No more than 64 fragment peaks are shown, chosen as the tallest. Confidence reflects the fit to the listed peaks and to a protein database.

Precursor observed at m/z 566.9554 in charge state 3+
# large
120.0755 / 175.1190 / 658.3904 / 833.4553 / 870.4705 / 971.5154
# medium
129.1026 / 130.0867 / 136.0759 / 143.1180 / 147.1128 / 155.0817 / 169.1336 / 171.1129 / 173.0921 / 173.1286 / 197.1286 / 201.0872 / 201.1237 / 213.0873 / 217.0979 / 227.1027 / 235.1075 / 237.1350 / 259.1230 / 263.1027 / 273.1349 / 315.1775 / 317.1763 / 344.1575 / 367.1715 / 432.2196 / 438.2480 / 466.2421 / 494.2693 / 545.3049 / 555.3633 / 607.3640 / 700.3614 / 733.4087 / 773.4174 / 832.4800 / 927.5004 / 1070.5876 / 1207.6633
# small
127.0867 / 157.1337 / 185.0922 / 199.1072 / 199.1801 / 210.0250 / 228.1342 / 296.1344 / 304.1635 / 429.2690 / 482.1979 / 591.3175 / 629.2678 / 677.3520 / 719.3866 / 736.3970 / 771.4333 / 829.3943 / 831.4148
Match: FDAGTHVTPDLLQER (99%)
Formula: C74H115N21O25; Error: +4.2 ppm; Explained intensity: 38%; Bond coverage: 11 of 14; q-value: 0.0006; Organism: Candidatus Methylomirabilis
Labelled peaks:
- 175.1190: y1
- 235.1075: a2
- 263.1027: b2
- 296.1344: internal-GTH
- 304.1635: y2
- 367.1715: internal-AGTH
- 432.2196: y3
- 545.3049: y4
- 629.2678: b6
- 658.3904: y5
- 773.4174: y6
- 829.3943: b8
- 870.4705: y7
- 971.5154: y8
- 1070.5876: y9
- 1207.6633: y10

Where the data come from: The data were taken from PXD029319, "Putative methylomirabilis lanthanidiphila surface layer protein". In terms of species, the sample is from Candidatus Methylomirabilis lanthanidiphila. Experimental condition: material: enriched S-layer patches from bioreactor enrichment culture; medium: nitrite mineral medium with methane; extract: S-layer enrichment (SDS boiling, ultracentrifugation). Digestion was done with trypsin. Instrument: Q Exactive.